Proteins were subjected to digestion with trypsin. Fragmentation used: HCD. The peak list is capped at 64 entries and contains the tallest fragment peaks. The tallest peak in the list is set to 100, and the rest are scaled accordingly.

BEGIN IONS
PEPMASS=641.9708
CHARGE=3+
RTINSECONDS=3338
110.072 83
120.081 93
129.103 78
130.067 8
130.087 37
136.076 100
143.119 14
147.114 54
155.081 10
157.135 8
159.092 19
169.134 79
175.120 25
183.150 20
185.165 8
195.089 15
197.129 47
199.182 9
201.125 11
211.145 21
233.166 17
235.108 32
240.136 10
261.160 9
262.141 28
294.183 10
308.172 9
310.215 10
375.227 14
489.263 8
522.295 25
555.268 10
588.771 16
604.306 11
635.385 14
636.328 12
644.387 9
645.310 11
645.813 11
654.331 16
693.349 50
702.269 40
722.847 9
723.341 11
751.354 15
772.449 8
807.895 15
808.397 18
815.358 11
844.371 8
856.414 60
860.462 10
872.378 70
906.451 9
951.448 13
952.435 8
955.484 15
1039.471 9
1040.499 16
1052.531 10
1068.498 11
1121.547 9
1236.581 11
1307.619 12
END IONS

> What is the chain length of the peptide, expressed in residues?
Its length is 16 residues.

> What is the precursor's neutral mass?
Mass (neutral) 1922.891 Da, computed as (m/z − 1.00728) × 3.

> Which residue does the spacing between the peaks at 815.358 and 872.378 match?
The gap amounts to 57.020; the matching residue is glycine (G) at residue mass 57.021.

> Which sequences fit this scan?
DREEGDLGPVYGFQWR (prob. 0.99)

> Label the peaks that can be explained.
120.081 = F immonium, 136.076 = Y immonium, 159.092 = W immonium, 175.120 = y1, 489.263 = y3, 636.328 = y4, 693.349 = y5, 702.269 = b6, 815.358 = b7, 856.414 = y6, 872.378 = b8, 955.484 = y7, 1040.499 = a10, 1052.531 = y8, 1068.498 = b10